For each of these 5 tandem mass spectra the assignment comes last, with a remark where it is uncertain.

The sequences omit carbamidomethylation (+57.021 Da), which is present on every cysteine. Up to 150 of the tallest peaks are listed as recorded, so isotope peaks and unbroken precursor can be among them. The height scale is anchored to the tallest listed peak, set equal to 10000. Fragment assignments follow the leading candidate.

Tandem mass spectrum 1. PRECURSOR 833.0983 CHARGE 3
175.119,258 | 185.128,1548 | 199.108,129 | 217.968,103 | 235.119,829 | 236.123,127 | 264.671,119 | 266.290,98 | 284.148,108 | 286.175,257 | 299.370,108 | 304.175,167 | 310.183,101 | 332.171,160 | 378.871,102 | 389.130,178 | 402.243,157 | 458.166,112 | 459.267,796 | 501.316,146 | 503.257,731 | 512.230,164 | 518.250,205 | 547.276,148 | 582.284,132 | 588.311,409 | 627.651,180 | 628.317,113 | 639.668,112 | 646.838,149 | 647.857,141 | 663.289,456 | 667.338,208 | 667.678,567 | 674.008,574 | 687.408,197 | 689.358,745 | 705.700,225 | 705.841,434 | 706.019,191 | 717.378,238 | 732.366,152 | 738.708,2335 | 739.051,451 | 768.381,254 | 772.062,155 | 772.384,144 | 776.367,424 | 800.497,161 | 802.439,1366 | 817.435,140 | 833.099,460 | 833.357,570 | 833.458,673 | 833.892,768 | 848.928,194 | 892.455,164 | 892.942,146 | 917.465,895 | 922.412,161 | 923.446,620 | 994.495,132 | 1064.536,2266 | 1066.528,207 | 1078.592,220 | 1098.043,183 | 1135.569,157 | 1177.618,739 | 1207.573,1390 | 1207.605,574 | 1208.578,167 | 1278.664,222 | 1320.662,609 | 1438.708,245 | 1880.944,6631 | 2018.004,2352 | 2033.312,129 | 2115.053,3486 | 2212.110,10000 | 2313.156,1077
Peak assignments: no assignments
What it could be: not identified

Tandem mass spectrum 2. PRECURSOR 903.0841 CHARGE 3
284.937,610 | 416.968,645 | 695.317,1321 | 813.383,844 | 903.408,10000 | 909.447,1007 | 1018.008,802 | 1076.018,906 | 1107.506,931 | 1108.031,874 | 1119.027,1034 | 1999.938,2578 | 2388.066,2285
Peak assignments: y5 = 695.317, y7 = 909.447, y18(2+) = 1107.506, y16 = 1999.938, y20 = 2388.066
What it could be:
  GVYSSDVFDIFPGTYQTLEM[Oxidation]FPR with a sodium ion in place of a proton (+21.982 Da); the site is not settled | 30%
  GVYSSDVFDIFPGTYQTLEMFP[Oxidation]R with a sodium ion in place of a proton (+21.982 Da) (unlocalised) | 5%

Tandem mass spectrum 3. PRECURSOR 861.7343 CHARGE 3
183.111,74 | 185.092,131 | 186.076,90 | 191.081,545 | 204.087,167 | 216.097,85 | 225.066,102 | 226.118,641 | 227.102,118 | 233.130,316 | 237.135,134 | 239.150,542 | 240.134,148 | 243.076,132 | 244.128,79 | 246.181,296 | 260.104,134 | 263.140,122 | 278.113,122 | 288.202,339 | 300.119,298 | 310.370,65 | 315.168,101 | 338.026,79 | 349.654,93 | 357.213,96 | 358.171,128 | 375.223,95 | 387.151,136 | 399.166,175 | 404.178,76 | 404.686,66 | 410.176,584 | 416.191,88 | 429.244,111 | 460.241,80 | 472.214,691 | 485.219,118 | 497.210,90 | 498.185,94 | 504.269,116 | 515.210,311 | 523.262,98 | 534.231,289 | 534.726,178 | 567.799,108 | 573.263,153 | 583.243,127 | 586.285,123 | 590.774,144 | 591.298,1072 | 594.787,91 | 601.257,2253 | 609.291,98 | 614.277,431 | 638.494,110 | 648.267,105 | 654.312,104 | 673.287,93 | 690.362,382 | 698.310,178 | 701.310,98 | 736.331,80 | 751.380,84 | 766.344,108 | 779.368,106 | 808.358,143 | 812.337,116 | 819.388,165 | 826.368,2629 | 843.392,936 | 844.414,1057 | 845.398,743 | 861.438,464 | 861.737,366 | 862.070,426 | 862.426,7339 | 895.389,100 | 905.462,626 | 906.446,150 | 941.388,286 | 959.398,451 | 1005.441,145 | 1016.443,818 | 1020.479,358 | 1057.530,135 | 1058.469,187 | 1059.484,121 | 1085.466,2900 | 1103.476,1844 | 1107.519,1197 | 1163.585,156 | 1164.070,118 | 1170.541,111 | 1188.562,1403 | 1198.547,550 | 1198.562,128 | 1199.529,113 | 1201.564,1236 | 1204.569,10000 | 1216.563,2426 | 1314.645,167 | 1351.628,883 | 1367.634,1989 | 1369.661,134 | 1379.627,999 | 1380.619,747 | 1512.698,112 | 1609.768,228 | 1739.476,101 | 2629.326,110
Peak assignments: int(PS) = 185.092, int(SQ) = 216.097, int(PQ) = 226.118, int(EP) = 227.102, y2 = 246.181, int(W[Trp->Kynurenin]S-H2O) = 260.104, int(W[Trp->Kynurenin]S) = 278.113, int(PSD) = 300.119, int(SQV) = 315.168, b6(2+) = 349.654, y3-H2O = 357.213, y3 = 375.223, int(PSDS) = 387.151, b7-H2O(2+) = 404.686, int(PQW[Trp->Kynurenin]) = 416.191, b4 = 472.214, y4 = 504.269, int(PSDSQ) = 515.210, a5 = 573.263, b5-H2O = 583.243, y5 = 591.298, b5 = 601.257, int(PSDSQV) = 614.277, y6 = 690.362, b6 = 698.310, int(PQW[Trp->Kynurenin]SLY) = 779.368, b7-H2O = 808.358, b7 = 826.368, precursor(3+) = 861.737, precursor(3+) 13C = 862.070, y8 = 905.462, b8 = 1016.443, y9 = 1020.479, b9-H2O = 1085.466, b9 = 1103.476, y10 = 1107.519, a10 = 1188.562, b10-H2O = 1198.547, b10-NH3 = 1199.529, y11 = 1204.569, b10 = 1216.563, a11 = 1351.628, y12 = 1367.634, b11 = 1379.627, b11 13C = 1380.619
What it could be:
  ERADEPQW[Trp->Kynurenin]SLYPSDSQVSEEVK | 90%

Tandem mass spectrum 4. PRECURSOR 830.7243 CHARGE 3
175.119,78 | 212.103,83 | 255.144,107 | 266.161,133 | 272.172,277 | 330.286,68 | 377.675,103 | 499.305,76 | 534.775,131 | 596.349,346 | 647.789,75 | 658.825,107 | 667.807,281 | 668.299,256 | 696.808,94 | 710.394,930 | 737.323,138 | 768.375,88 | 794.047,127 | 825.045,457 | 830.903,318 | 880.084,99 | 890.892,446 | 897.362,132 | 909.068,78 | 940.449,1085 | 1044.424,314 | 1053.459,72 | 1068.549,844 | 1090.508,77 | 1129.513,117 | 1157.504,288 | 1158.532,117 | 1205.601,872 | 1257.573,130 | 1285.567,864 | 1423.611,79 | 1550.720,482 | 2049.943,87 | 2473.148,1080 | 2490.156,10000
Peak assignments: y1 = 175.119, b4(2+) = 212.103, y2-NH3 = 255.144, y2 = 272.172, y4 = 499.305, y11(2+) = 647.789, y13 = 1550.720, y17-NH3 = 2049.943
What it could be:
  LHGDCQDLQKQHSDPCALNPR with an M+1 precursor | 40%
  TLFGKM[Oxidation]MDYLQGSGETPQTDVR | 10%

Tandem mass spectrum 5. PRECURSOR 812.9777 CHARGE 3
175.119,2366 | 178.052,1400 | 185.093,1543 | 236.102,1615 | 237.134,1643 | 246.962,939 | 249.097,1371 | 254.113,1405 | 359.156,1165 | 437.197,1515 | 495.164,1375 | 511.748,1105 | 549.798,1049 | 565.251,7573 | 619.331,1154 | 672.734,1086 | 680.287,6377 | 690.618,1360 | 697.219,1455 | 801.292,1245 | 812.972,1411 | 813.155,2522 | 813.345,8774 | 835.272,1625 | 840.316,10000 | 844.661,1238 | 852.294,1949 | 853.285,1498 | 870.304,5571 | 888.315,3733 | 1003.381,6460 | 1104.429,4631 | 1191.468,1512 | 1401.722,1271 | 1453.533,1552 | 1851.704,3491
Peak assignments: y1 = 175.119, int(SP) = 185.093, b2-NH3 = 249.097, int(SSPS) = 359.156, y3 = 437.197, b4-NH3 = 495.164, y4 = 565.251, y5 = 680.287, b6-NH3 = 697.219, b7 = 801.292, y6 = 840.316, b8-H2O = 870.304, b8 = 888.315, y7 = 1003.381, y8 = 1104.429, y9 = 1191.468
What it could be:
  QHMDSDSSPSSSSTYCN[Deamidated]QMMR | 90%
  QHMDSDSSPSSSSTYCNQ[Deamidated]MMR | 10%

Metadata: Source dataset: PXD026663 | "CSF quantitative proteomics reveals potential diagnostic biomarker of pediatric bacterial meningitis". Origin (species): Homo sapiens. CSF 50 ul, RapigestSF denaturation, DTT reduction, IAM alkylation, overnight trypsin digestion, desalting; nanoLC (EASY-nLC 1000) Q Exactive Plus, 120 min gradient, DDA HCD. Enzyme used for proteolysis: trypsin. Charge deconvolution was applied to those fragments whose charge was readable.